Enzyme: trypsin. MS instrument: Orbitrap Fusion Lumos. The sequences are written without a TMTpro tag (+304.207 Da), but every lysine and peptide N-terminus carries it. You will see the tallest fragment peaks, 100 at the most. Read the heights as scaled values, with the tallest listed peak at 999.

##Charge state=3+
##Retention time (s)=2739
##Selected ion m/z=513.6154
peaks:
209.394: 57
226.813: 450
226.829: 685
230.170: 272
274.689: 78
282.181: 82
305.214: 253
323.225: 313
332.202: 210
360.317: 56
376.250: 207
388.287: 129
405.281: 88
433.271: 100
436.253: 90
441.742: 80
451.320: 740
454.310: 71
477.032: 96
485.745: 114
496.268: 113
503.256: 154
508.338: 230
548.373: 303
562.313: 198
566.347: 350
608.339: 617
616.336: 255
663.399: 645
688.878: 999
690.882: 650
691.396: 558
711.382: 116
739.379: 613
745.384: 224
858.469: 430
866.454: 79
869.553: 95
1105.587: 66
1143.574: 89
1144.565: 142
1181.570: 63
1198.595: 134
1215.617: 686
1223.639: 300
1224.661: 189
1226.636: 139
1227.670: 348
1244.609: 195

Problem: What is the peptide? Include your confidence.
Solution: MTAMHPDK, probability 99%

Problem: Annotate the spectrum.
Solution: y1+ 451.320 | y2+ 566.347 | y3+ 663.399 | y3++ 332.202 | b1+ 436.253 | b3+ 608.339 | b4+ 739.379 | a4+ 711.382 | cleaved tag 305.214

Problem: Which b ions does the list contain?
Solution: b1, b3 and b4.